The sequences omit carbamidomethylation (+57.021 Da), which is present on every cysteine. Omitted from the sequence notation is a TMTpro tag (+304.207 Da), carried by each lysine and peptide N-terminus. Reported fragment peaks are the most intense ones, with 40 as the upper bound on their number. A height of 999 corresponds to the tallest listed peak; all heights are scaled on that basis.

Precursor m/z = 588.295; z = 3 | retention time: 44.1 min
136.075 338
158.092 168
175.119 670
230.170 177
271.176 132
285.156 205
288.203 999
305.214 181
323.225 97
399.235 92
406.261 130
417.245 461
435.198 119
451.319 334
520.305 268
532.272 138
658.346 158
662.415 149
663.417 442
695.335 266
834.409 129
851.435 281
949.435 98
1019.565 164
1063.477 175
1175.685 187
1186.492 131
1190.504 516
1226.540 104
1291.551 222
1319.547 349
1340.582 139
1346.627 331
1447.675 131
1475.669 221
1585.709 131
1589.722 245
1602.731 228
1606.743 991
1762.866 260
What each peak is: 175.119 is y1 +R | 288.203 is y2 +I | 417.245 is y3 +E | 532.272 is y4 +D | 695.335 is y5 +Y | 851.435 is y6 +R | 406.261 is b1 +T | 520.305 is b2 +N | 1346.627 is b8 | 1475.669 is b9 +E | 158.092 is y1-17 | 271.176 is y2-17 | 399.235 is y3-18 | 834.409 is y6-17 | 949.435 is y7-17 | 1063.477 is y8-17 | 1226.540 is y9-17 | 1340.582 is y10-17 | 1447.675 is a9 | 1762.866 is precursor | 435.198 is internal-DRY | 136.075 is immonium Y | 305.214 is intact tag
Top hit: TNYNDRYDEIR, probability 99%
PTMs: only the fixed ones | Monoisotopic mass: 1761.8607 Da | Intensity explained: 55% | Bond coverage: 8 of 10 | Protein match: Large ribosomal subunit protein eL8 (Rpl7a, P12970) | Residues: 224-234

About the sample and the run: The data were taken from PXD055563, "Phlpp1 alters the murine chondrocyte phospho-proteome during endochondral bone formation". This sample is of Mus musculus origin. The sample: material: chondrocytes; extract: total protein (unenriched); fraction: 02. Digestion: trypsin. Which instrument? Orbitrap Fusion Lumos.